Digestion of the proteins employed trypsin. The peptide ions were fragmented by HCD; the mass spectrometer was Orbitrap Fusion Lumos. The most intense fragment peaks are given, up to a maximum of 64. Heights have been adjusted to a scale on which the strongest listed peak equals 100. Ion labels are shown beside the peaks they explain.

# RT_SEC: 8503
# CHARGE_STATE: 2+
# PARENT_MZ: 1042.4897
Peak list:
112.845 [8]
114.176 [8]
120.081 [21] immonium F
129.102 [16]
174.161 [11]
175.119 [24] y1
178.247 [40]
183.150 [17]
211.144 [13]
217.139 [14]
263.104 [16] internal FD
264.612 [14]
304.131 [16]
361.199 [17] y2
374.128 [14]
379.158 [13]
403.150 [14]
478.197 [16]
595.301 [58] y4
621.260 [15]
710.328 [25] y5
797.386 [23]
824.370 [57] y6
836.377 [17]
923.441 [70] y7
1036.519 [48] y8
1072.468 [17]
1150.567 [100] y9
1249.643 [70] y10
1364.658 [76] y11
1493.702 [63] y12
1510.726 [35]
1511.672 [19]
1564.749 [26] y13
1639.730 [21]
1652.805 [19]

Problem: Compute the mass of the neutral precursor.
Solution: It is 2082.965 Da, since (m/z − 1.00728) × 2 gives that value.

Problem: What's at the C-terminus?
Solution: Arginine, symbol R.

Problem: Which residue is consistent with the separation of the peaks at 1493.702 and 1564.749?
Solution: For a gap of 71.047, the match is alanine (A), with residue mass 71.037.

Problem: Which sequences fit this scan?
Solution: IGFDSAEDVNLVNDAYWR, probability 99%

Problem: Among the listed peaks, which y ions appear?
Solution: y1, y2, y4, y5, y6, y7, y8, y9, y10, y11, y12 and y13.

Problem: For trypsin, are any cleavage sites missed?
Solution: No.